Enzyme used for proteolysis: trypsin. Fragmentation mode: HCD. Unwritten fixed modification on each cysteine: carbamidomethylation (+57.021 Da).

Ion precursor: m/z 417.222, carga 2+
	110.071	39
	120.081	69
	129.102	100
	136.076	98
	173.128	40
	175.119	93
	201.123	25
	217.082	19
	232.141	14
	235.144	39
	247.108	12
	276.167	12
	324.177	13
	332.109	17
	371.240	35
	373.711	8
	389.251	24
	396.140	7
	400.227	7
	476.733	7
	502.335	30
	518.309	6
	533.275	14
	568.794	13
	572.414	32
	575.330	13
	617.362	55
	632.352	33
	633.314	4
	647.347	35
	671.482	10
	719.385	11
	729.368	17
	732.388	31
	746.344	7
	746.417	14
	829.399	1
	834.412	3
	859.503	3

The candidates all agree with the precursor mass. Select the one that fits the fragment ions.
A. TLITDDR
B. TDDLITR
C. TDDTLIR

Best fit: B

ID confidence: 0.99
Peak labels: 175.12 -> y1, 276.17 -> y2, 389.25 -> y3, 502.34 -> y4, 617.36 -> y5, 732.39 -> y6, 217.08 -> b2, 332.11 -> b3, 371.24 -> y3-H2O